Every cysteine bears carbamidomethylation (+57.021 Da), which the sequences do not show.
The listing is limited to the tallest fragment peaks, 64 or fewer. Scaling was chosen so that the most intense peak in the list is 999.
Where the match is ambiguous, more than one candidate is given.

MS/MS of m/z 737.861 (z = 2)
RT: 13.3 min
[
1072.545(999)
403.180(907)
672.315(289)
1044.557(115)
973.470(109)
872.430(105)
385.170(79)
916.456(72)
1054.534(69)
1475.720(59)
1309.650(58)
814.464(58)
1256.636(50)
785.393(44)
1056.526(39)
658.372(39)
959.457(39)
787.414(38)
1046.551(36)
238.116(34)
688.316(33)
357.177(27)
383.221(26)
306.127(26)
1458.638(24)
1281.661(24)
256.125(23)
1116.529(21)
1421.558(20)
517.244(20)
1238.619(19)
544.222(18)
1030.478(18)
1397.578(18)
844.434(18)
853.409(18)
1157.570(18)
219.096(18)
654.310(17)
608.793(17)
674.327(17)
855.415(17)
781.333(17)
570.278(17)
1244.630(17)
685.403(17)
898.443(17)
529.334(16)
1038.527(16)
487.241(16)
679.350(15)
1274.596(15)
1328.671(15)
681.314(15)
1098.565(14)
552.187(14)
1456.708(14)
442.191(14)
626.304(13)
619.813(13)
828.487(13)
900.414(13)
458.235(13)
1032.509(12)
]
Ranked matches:
1. LSSIKEEEGVPSAE - confident, 99%
Modified residues: none
Chemical formula: C62H103N15O26
Calculated mass: 1473.7199 Da
Share of listed intensity explained: 74%
Bonds covered: 10 of 13
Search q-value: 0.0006
Cleavage: one end was not made by the enzyme
Stretches of unproven order: S3-K5, A13-E14
Labelled peaks: y2 at 219.096, int. PSA-H2O at 238.116, int. PSA at 256.125, y3 at 306.127, b4-H2O at 383.221, y4-H2O at 385.170, y4 at 403.180, b9++ at 487.241, b5 at 529.334, b12-H2O++ at 619.813, b6 at 658.372, y13-H2O++ at 672.315, y13++ at 681.314, y7 at 688.316, b7 at 787.414, b8-H2O at 898.443, b8 at 916.456, b9 at 973.470, b10-H2O at 1054.534, b10 at 1072.545, b12-H2O at 1238.619, b12 at 1256.636, y12 at 1274.596, b13-H2O at 1309.650

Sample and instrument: The protein sample was treated with trypsin for digestion. Instrument: timsTOF Pro.